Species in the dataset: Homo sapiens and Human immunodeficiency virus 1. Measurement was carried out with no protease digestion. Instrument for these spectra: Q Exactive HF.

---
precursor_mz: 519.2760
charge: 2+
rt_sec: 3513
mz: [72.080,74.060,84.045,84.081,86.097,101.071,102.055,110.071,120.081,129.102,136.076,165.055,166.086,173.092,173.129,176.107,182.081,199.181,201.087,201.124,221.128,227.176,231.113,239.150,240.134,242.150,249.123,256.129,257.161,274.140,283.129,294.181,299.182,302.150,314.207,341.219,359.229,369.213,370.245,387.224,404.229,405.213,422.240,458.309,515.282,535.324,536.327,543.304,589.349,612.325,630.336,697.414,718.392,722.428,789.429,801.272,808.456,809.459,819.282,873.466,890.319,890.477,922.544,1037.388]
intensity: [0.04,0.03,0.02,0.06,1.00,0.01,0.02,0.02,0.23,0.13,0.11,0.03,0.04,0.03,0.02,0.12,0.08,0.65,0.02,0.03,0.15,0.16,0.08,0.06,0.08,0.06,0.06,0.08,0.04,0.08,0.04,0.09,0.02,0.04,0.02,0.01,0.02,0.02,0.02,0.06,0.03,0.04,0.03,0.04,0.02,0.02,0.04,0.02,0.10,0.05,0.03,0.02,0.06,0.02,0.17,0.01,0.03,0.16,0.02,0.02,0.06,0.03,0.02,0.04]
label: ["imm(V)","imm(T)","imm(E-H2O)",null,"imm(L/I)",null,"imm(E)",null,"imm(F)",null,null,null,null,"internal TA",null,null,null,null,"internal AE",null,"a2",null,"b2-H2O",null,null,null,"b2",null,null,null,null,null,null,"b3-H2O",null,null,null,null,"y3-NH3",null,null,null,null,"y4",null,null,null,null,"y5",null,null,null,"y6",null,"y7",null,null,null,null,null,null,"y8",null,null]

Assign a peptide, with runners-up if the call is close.
FTAEMARVL
Posterior probability: 99%
Other contenders: nothing close

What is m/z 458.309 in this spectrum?
The ion observed at m/z 458.309 is y4. It represents the last 4 residues (ARVL), charge 1+.

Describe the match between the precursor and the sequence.
Referenced to the computed m/z of 519.2761, the error is -0.1 ppm.